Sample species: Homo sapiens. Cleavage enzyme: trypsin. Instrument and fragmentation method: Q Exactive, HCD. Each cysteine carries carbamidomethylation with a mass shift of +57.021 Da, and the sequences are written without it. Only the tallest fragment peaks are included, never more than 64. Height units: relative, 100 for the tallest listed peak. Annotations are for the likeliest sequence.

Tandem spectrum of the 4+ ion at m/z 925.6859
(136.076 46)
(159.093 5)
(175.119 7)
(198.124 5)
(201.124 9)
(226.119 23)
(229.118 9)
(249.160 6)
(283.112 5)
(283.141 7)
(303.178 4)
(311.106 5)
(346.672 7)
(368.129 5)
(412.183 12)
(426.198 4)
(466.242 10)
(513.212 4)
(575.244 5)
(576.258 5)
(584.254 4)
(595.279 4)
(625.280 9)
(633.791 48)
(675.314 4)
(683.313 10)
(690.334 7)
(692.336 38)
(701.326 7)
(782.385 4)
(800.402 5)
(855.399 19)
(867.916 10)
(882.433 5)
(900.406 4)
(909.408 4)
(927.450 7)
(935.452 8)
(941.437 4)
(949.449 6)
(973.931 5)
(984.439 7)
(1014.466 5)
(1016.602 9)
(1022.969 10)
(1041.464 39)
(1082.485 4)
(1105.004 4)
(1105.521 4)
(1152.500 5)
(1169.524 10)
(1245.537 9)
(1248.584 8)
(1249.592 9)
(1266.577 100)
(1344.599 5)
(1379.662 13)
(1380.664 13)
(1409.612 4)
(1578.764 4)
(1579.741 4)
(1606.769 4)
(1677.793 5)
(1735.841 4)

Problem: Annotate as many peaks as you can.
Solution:
y1 +R	175.12
y2 +Q	303.18
y3 +Y	466.24
y4 +E	595.28
y5 +P	692.34
y5(2+)	346.67
y6 +Y	855.40
y7 +E	984.44
y8 +G	1041.46
y9 +Q	1169.52
y10 +P	1266.58
y10(2+)	633.79
y11 +L	1379.66
y11(2+)	690.33
b2 +VE	229.12
b7	701.33
b8 +V	800.40
b14	1606.77
b15 +A	1677.79
b16(2+) +G	867.92
b17(2+) +Y	949.45
b18(2+) +M[Oxidation]	1022.97
y5-17	675.31
y9-17	1152.50
y9-18(2+)	576.26
y10-17(2+)	625.28
b5-18	426.20
b7-18	683.31
b8-18	782.39
a2	201.12
a14	1578.76
internal-PQ-28	198.12
internal-PQ	226.12
internal-YM[Oxidation]-28	283.11
internal-PQG	283.14
internal-YM[Oxidation]	311.11
internal-GYM[Oxidation]	368.13
internal-PQGE	412.18
internal-PQGEY	575.24
Y immonium	136.08
W immonium	159.09
y11 isotope	1380.66

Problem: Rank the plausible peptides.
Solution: VEGGTWAVYERPNFAGYM[Oxidation]YILPQGEYPEYQR
Probability: 99%